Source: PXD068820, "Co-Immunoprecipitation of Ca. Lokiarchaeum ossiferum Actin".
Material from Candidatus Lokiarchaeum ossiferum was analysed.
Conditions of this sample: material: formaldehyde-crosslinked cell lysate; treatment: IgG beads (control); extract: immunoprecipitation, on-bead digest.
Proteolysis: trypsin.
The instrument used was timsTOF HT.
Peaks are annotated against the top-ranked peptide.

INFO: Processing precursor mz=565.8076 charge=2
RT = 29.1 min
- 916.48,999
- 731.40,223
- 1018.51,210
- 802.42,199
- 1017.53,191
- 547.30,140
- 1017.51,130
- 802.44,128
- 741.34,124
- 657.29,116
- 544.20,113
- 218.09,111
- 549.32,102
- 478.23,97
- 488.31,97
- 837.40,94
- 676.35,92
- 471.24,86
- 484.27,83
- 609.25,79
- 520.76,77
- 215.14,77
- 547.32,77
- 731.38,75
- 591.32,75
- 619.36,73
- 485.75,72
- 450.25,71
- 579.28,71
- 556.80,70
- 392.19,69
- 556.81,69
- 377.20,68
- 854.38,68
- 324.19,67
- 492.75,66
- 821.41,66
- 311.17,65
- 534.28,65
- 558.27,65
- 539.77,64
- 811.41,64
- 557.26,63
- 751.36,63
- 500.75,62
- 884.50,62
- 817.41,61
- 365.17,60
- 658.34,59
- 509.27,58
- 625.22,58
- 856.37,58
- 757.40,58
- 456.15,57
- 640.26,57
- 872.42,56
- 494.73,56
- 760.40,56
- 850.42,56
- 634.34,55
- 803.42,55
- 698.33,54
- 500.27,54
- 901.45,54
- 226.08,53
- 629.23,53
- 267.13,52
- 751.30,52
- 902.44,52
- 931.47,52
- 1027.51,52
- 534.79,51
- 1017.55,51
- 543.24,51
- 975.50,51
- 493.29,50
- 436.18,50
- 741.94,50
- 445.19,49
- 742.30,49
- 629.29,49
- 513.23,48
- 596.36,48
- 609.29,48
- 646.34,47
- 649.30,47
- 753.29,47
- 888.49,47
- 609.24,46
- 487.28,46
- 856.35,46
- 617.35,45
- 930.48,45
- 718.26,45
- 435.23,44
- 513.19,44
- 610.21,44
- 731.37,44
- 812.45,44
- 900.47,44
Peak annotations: 488.31 = y4, 617.35 = y5, 731.40 = y6, 802.42 = y7, 916.48 = y8, 1017.53 = y9, 509.27 = y9++, 500.75 = y9-NH3++, 311.17 = b3-H2O, 854.38 = b8-NH3, 556.80 = precursor-H2O++, 471.24 = internal EDLI
Best hit: LTNANEDLIK (confidence 99%)
PTMs: none; Monoisotopic mass: 1129.5979 Da; Error: +2.4 ppm; Cleavages seen: 6 of 9; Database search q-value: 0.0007; Protein: Uncharacterized protein (NEF87_004170, A0ABY6HWT9); Taxon: Candidatus Lokiarchaeum